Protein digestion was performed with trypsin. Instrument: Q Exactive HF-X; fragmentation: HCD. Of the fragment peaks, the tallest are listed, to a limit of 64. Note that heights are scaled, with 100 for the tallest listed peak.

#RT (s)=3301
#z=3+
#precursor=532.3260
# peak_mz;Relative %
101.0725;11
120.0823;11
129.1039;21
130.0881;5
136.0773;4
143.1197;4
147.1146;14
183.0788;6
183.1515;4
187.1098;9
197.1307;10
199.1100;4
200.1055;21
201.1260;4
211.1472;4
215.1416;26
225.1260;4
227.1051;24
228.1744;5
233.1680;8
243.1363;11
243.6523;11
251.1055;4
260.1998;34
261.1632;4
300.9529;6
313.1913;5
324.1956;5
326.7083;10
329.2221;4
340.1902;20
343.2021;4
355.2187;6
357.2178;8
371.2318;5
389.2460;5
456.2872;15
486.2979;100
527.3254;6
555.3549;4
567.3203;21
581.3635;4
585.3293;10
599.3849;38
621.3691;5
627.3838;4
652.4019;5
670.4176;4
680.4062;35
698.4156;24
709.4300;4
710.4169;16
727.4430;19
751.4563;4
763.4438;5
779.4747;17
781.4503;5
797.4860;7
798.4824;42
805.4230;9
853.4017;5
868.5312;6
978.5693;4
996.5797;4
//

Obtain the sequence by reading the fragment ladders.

Precursor (3+) at m/z 532.3260: neutral mass 1593.956 Da.

For the y series, read from the C-terminus and start from water plus a proton (19.018):
y1 147.1146: +128.0968 = K
y2 260.1998: +113.0852 = L/I
y3 389.2460: +129.0462 = E
y4 486.2979: +97.0519 = P
y5 599.3849: +113.0870 = L/I
y6 727.4430: +128.0581 = Q
y7 798.4824: +71.0394 = A
Last y ion to whole peptide (MH+): 796.48 = an unassigned stretch

b-ion series, N-terminus onward, starting at 1.007 (a proton):
b2 243.1363: +242.1290 = possibly E + L/I, or K + N (order not shown)
b ion 585.3293: +342.1930 = possibly R + W (order not shown)
b ion 698.4156: +113.0863 = L/I
b ion 797.4860: +99.0704 = V
b ion 868.5312: +71.0452 = A
b ion 996.5797: +128.0485 = Q

Sequence with mass gaps: [242.1290 Da][342.1930 Da]LVAQLPELK. Leu and Ile weigh the same, so both are written L.

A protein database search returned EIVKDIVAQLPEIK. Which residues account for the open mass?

242.1290 Da is EI, whose residues add up to 242.127.
342.1930 Da is VKD, whose residues add up to 342.190.
Whole peptide: calculated 1593.934 Da, measured 1593.956.

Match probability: 99%
Matched peaks: 101.0725 imm. Q; 129.1039 y1-H2O; 130.0881 y1-NH3; 147.1146 y1; 183.1515 internal-LP-CO; 199.1100 internal-PE-CO; 200.1055 internal-AQ; 211.1472 internal-LP; 215.1416 a2; 225.1260 b2-H2O; 227.1051 internal-PE; 228.1744 internal-VK; 243.1363 b2; 243.6523 y4++; 260.1998 y2; 313.1913 internal-AQL; 324.1956 b3-H2O; 340.1902 internal-LPE; 343.2021 internal-VKD; 355.2187 y6-H2O++; 357.2178 internal-KDI; 371.2318 y3-H2O; 389.2460 y3; 456.2872 internal-IVKD; 486.2979 y4; 567.3203 b5-H2O; 585.3293 b5; 599.3849 y5; 627.3838 y11++; 670.4176 a6; 680.4062 b6-H2O; 698.4156 b6; 709.4300 y6-H2O; 710.4169 y6-NH3; 727.4430 y6; 779.4747 b7-H2O; 781.4503 y7-NH3; 797.4860 b7; 798.4824 y7; 868.5312 b8; 978.5693 b9-H2O; 996.5797 b9